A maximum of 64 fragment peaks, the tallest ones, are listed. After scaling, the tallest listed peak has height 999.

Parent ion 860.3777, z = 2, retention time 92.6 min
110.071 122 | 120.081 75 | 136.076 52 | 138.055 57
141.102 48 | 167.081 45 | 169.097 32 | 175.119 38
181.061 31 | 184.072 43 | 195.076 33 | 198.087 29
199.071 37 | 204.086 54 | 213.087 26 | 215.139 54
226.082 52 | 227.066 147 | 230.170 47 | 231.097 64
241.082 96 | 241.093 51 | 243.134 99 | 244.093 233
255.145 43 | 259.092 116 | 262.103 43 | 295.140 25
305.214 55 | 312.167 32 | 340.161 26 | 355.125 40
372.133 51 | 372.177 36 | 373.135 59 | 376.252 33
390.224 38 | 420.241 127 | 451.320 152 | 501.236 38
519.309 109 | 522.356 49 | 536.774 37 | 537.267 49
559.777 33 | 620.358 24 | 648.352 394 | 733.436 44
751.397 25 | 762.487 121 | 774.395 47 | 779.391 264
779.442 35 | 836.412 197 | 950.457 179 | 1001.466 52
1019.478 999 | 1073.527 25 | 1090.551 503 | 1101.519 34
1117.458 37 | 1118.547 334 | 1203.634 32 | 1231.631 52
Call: (+304.21)-DVEMGNS(+79.97)VIEEN (0.99)
Mods: a TMTpro tag on the N-terminus and phosphorylation on S7
Elemental formula: C61[13C]7H112N15[15N]2O30PS
Monoisotopic mass: 1718.7395 Da
Precursor error: +0.8 ppm
Matched intensity: 58%
Backbone bonds with an ion: 8 of 11
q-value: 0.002
Precursor neutral mass: 1718.741 Da
Peptide ends: one end was not made by the enzyme
Peaks accounted for: y2 = 262.103; b1 = 420.241; b2 = 519.309; b3 = 648.352; b4 = 779.391; b5 = 836.412; b6 = 950.457; b7 = 1117.458; y2-H2O = 244.093; y3-H2O = 373.135; b7-H3PO4 = 1019.478; b8-H3PO4 = 1118.547; b9-H3PO4 = 1231.631; a3 = 620.358; a4 = 751.397; int IE-CO = 215.139; int EE-CO = 231.097; int EE-H2O = 241.082; int IE = 243.134; int EE = 259.092; int IEE = 372.177; tag ion = 305.214

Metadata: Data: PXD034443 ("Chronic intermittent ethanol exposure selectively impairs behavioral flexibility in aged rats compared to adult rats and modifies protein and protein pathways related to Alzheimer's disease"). Source species: Rattus norvegicus. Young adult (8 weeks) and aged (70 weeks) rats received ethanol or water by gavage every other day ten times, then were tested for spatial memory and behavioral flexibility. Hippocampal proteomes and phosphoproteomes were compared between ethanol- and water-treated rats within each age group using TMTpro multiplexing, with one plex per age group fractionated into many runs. Sample conditions: material: hippocampus; time: young adult (8 weeks old at start); extract: phosphopeptide enrichment; tmt mix: ethanol gavage and water gavage rats; fraction: 3. Proteolysis was carried out with trypsin. Instrument: Q Exactive HF.